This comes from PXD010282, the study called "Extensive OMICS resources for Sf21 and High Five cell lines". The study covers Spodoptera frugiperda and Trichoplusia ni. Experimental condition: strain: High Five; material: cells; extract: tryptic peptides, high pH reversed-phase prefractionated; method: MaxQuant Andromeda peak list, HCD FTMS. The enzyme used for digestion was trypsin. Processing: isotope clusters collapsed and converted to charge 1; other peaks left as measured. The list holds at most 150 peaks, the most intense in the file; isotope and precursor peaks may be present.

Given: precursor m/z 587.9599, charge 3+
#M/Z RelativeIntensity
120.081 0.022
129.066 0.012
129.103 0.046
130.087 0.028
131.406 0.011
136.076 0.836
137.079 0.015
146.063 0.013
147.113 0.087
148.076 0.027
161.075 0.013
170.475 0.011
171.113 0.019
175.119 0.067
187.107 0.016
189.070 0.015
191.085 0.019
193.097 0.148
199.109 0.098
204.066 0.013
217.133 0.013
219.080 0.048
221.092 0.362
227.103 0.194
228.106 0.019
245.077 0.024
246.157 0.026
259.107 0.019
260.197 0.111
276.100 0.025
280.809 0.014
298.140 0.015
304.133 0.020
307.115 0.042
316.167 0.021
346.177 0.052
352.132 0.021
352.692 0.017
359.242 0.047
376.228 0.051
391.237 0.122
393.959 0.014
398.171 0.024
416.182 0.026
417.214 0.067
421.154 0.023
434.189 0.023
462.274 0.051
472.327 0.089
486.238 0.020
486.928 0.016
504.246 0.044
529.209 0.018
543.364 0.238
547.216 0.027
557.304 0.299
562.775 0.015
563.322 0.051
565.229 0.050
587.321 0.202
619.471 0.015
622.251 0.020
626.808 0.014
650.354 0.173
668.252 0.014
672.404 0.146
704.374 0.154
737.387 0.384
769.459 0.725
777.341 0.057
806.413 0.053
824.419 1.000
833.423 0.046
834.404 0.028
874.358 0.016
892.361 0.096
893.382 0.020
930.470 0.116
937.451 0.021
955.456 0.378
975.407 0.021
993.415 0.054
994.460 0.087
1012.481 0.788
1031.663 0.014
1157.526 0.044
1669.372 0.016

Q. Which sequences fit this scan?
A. TPFASTGDDTPEAILAR (confidence 0.99)

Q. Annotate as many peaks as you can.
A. 120.08 -> imm. F; 171.11 -> a2; 175.12 -> y1; 199.11 -> b2; 246.16 -> y2; 298.14 -> internal PEA; 316.17 -> internal PFA; 346.18 -> b3; 359.24 -> y3; 376.23 -> y7-H2O 2+; 417.21 -> b4; 472.33 -> y4; 486.24 -> b5-H2O; 504.25 -> b5; 543.36 -> y5; 672.40 -> y6; 769.46 -> y7; 777.34 -> b8; 874.36 -> b9-H2O; 892.36 -> b9; 975.41 -> b10-H2O; 993.42 -> b10

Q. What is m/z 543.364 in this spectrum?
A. m/z 543.364 is due to y5, that is, the last 5 residues (AILAR), charge 1+.

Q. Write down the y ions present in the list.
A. y1, y2, y3, y4, y5, y6 and y7.